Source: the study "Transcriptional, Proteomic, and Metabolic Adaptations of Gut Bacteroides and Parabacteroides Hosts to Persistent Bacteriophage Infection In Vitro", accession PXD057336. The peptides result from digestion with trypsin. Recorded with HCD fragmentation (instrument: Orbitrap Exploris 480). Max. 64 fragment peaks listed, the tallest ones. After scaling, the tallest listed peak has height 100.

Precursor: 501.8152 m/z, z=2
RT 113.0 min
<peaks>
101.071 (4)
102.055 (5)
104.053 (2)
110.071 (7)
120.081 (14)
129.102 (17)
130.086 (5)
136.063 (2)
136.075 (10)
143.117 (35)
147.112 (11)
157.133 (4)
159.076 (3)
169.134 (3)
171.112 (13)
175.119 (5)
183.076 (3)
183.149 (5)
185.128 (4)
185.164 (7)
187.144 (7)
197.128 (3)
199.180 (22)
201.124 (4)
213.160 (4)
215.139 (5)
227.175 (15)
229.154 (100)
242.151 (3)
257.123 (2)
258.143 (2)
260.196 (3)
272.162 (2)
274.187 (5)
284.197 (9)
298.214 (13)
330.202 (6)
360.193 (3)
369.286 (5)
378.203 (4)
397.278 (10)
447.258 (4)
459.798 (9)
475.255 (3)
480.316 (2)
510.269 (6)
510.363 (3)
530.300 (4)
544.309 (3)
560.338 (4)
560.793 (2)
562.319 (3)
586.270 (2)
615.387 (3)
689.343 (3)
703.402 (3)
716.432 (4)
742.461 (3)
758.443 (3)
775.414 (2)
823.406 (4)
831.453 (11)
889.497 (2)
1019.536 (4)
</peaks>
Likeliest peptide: ILAVIYTPI
Confidence: 99%
Close rivals: -
Modified residues: none | Formula: C50H83N9O12 | Mass error: -0.3 ppm | Observed mass: 1001.616 Da | Order taken from the database: P8-I9
Interpreted peaks:
ion	m/z
y2+	229.154
a2+	199.180
b2+	227.175
b3+	298.214
b4+	397.278
immonium Y	136.075
internal LAV	284.197
y3+	330.202
a4+	369.286
internal IYT	378.203
internal AVIY	447.258
b5+	510.363
internal IYT-H2O	360.193
y4-H2O+	475.255
y7-H2O+	758.443